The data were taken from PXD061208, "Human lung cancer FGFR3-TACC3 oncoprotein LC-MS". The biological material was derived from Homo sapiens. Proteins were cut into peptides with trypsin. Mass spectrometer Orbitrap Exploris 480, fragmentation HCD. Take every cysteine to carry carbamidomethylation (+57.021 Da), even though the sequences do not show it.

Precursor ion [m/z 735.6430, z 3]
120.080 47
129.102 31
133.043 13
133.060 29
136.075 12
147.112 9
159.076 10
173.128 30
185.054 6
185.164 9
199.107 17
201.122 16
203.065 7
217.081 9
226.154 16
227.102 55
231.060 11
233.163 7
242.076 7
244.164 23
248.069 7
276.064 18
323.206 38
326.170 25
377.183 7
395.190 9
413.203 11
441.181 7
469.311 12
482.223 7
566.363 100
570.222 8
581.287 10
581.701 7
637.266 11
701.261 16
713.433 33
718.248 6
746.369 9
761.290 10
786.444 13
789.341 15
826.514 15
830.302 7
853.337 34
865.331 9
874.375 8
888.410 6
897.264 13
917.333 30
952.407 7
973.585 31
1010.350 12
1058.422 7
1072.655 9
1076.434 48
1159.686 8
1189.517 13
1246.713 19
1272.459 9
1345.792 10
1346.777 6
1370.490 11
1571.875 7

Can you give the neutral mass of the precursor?
Neutral mass = 3 × (m/z − 1.00728) = 2203.907 Da.

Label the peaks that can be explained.
  129.102 y1-H2O+
  147.112 y1+
  203.065 a2+
  231.060 b2+
  377.183 y3-CH4SO+
  441.181 y3+
  570.222 y4+
  637.266 y5-CH4SO+
  701.261 y5+
  761.290 b7+
  830.302 y6+
  853.337 y7-CH4SO+
  874.375 b8+
  917.333 y7+
  952.407 y16++
  1058.422 b10-H2O+
  1076.434 b10+
  1189.517 b11+

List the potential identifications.
DDATDKDLSDLVSEMEM(ox)M(ox)K, confident, 99%

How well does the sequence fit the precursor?
From the calculated m/z, 735.6463, an error of -4.5 ppm follows.